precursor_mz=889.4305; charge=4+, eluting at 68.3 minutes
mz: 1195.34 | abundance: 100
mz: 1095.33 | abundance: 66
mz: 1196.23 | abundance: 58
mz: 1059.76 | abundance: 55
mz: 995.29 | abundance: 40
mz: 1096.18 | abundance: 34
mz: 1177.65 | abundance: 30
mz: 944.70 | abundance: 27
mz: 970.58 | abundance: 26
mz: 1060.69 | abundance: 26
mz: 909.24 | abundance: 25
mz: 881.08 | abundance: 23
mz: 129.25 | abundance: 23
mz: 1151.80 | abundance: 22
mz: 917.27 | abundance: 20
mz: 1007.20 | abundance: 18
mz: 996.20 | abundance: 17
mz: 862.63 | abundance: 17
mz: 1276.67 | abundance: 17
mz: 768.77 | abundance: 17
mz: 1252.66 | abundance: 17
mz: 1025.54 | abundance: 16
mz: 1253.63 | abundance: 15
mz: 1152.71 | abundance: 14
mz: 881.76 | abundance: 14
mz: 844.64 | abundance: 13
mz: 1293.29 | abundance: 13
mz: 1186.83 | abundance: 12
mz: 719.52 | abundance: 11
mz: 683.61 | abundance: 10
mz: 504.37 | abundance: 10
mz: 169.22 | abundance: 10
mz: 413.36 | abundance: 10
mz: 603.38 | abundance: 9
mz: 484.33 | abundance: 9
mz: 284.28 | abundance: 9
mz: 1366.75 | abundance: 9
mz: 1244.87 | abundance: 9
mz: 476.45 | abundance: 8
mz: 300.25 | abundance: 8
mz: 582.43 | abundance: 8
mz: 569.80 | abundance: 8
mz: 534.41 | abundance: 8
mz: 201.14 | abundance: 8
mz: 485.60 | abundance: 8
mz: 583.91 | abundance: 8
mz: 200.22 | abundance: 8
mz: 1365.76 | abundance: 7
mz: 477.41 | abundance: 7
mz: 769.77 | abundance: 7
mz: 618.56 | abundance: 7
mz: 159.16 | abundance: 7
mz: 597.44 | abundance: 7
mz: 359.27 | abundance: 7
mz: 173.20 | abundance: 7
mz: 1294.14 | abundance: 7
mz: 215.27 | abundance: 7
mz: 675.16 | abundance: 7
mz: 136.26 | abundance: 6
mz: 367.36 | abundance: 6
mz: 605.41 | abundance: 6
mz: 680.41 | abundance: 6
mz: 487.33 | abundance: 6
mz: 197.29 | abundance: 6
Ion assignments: {"582.43": "y6", "844.64": "y16^2+", "909.24": "y17^2+", "944.70": "y18^2+", "995.29": "y19^2+", "1059.76": "y20^2+", "1095.33": "y21^2+", "1151.80": "y22^2+", "1195.34": "y23^2+", "1244.87": "y24^2+", "1293.29": "y25^2+", "862.63": "y25^3+", "159.16": "b2", "359.27": "b4", "487.33": "b5", "970.58": "b10", "534.41": "b11^2+", "583.91": "b12^2+", "1366.75": "b14", "719.52": "b15^2+", "881.76": "b26^3+", "129.25": "y1-18"}
Suggested sequence: GTEAKPGQSNPVSIAETAETCIAERTPFSSSSSSK
ID confidence: 0.99
Next best: -
Modifications: none
Calculated mass: 3553.6842 Da
Bond coverage: 15 of 34
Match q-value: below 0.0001
Residues the ladder does not order: G1-T2, E3-A4, P6-N10, T20-T26, P27-S29, S30-K35

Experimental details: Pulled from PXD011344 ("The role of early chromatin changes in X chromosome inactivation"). Biological source: Mus musculus. Sample conditions: strain: TX1072 female embryonic stem cell line or derived clone; material: embryonic stem cell nuclear extract; extract: anti-FLAG immunoprecipitation, on-bead digest. Enzyme used for proteolysis: trypsin. Measured on Orbitrap Fusion (HCD). Fragment m/z values are accurate only to about 0.5.